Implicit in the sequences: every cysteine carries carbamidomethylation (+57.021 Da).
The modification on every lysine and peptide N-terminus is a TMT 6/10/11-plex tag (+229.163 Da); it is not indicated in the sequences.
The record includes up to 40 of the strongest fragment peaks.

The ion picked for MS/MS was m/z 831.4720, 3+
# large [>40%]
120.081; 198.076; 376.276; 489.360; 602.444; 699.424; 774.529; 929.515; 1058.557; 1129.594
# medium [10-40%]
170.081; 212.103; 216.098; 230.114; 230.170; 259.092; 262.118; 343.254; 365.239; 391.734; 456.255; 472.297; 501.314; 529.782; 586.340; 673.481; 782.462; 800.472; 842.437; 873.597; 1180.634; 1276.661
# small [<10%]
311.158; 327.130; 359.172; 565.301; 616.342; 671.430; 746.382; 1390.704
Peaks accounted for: immonium F (120.081), int. TQ-H2O (212.103), int. NT (216.098), int. TQ (230.114), intact tag (230.170), int. EE (259.092), int. FN (262.118), b1 (343.254), y1 (376.276), b2 (472.297), y2 (489.360), b3 (586.340), y3 (602.444), a4 (671.430), y4 (673.481), b4 (699.424), y5 (774.529), b5 (800.472), y6 (873.597), b6 (929.515), b7 (1058.557), b8 (1129.594), b9 (1276.661), b10 (1390.704)
Call: IENLTEEAFNTQVTALIK
Estimated confidence: very strong, 99%
Formula: C106[13C]8H188N24[15N]2O35
Theoretical neutral mass: 2491.3940 Da
Error: +0.1 ppm
Explained intensity: 72%
Species: Homo sapiens
Order taken from the database: T11-Q12

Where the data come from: Source organism: Homo sapiens. Conditions of this sample: material: lung tissue; clinical group: never-smoker lung adenocarcinoma without EGFR or ALK alteration; extract: tryptic peptides, high-pH reversed-phase fraction, global proteome; fraction: 2. The protease here was trypsin. Fragmentation was carried out by HCD, with Q Exactive as the instrument.